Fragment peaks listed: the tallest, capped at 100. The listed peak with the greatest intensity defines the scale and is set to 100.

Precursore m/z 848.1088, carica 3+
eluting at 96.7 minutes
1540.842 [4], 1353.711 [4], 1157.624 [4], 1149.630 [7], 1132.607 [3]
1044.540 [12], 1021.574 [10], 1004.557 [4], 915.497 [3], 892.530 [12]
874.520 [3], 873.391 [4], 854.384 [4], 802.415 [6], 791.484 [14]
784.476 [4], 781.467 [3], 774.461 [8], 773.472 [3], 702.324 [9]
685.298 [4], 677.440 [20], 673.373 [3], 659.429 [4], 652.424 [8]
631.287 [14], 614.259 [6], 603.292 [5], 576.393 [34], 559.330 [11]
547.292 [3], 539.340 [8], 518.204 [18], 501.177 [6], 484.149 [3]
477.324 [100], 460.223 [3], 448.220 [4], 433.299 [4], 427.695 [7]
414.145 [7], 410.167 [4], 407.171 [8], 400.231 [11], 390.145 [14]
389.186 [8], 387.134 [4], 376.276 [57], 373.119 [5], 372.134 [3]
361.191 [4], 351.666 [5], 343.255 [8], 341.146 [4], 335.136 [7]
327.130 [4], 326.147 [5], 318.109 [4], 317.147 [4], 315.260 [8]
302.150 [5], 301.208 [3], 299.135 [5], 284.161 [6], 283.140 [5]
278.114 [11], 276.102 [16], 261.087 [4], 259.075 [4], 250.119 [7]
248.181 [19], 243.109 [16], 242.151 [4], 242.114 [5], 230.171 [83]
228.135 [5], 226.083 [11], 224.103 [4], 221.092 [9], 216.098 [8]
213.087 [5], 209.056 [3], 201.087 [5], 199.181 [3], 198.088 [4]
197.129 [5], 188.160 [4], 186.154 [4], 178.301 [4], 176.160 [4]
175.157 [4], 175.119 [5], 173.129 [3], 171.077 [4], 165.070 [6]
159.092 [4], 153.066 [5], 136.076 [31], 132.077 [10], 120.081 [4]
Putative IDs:
- NQM[Oxidation]QIASTLLNYGAETNTVTK[TMT6plex]	99%
Modifications: oxidation on M3 and a TMT 6/10/11-plex tag on K21 | Chemical formula: C105[13C]4H181N28[15N]O38S | Theoretical neutral mass: 2541.2948 Da | Matched intensity: 67% | Bonds covered: 13 of 20 | Protein's organism: Mus musculus | Precursor neutral mass: 2541.305 Da | Residues the ladder does not order: N1-Q2, S7-Y12, G13-A14
Annotated peaks: y2 at 477.32; tag ion at 230.17; y1 at 376.28; y3 at 576.39; imm(Y) at 136.08; y4 at 677.44; b4 at 518.20; b2 at 243.11; int QM[Oxidation] at 276.10; b3 at 390.15; b5 at 631.29; y5 at 791.48; y6 at 892.53; int NY at 278.11; b2-NH3 at 226.08; y7 at 1021.57; b6 at 702.32; int YG at 221.09; y5-NH3 at 774.46; int M[Oxidation]QI at 389.19; int TN at 216.10; y9 at 1149.63; int NYG at 335.14; int NY-CO at 250.12; b4-NH3 at 501.18; b5-NH3 at 614.26; int LN at 228.14; int AE at 201.09; int TNT-H2O at 299.14; b3-CH4SO at 326.15; a5 at 603.29; b3-NH3 at 373.12; int TN-H2O at 198.09; b6-NH3 at 685.30; int LNYG at 448.22; y4-H2O at 659.43; int TNT at 317.15; int QI at 242.15; y9-NH3 at 1132.61; y6-H2O at 874.52; b3-H2O at 372.13; y5-H2O at 773.47; int M[Oxidation]QIA at 460.22

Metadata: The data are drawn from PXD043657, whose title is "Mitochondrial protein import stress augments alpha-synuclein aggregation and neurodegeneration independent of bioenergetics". This sample is of Mus musculus origin. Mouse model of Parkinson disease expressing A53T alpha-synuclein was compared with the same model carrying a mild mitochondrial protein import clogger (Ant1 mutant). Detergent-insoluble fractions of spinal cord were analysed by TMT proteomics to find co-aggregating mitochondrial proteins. Recorded for this sample: material: spinal cord, Triton X-100 insoluble fraction; extract: 0.5% Triton X-100 insoluble fraction. The sample was digested using trypsin. Acquisition was done on Orbitrap Fusion Lumos.